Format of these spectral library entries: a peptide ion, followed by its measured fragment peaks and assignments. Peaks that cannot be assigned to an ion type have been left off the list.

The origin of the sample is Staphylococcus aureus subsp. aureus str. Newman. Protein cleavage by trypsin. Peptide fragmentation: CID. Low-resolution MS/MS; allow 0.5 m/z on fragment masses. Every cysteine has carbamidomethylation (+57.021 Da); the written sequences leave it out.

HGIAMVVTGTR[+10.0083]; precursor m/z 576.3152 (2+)
> 195.06(99) "b2"
> 290.13(148) "b3-H2O"
> 308.12(116) "b3"
> 379.25(57) "b4"
> 444.24(55) "y4"
> 510.28(113) "b5"
> 543.47(327) "y5"
> 567.16(999) "prec-H2O^2"
> 609.35(53) "b6"
> 642.44(113) "y6"
> 708.36(43) "b7"
> 773.47(161) "y7"
> 809.54(28) "b8"
> 844.51(522) "y8"
> 957.62(230) "y9"
> 958.50(28) "y9 13C"
> 997.68(36) "y10-NH3"
> 1014.63(273) "y10"
Assignment confidence: very strong, 99%

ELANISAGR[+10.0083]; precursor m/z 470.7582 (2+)
> 215.13(36) "a2"
> 242.11(85) "y2"
> 313.21(157) "y3"
> 382.28(54) "y4-H2O"
> 400.25(999) "y4"
> 410.24(140) "b4-H2O"
> 428.29(27) "b4"
> 461.64(372) "prec-H2O^2"
> 495.35(128) "y5-H2O"
> 513.33(239) "y5"
> 523.30(774) "b5-H2O"
> 541.30(89) "b5"
> 627.41(127) "y6"
> 628.50(25) "y6 13C"
> 698.44(193) "y7"
Assignment confidence: very strong, 99%